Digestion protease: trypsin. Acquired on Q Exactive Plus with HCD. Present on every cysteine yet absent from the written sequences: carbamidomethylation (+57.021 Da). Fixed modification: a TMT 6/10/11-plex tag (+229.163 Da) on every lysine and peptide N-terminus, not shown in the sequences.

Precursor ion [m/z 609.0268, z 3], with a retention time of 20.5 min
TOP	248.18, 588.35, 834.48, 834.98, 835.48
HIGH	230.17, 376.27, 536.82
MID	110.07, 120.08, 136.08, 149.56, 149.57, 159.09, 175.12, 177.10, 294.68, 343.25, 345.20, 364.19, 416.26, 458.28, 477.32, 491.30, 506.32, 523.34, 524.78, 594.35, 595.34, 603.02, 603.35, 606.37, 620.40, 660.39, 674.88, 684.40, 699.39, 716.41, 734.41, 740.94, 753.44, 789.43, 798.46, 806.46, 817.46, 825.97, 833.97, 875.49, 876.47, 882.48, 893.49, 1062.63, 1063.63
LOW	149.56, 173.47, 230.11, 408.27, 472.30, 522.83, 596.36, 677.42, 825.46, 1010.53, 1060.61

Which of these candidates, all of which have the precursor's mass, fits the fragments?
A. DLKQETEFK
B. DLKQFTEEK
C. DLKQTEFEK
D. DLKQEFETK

Option D. Looking at matched b and y ions, we get 12 for A, 10 for B, 10 for C and 14 for D.

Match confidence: confident, 99%
Matched peaks: immonium F = 120.08, tag ion = 230.17, y3-H2O++ = 294.68, b1 = 345.20, y1 = 376.27, b3++ = 408.27, b2 = 458.28, b4++ = 472.30, y2 = 477.32, b5++ = 536.82, y3-H2O = 588.35, prec-H2O+++ = 603.02, prec-NH3+++ = 603.35, y3 = 606.37, b7++ = 674.88, y7++ = 684.40, y8++ = 740.94, y4 = 753.44, y5 = 882.48, y6 = 1010.53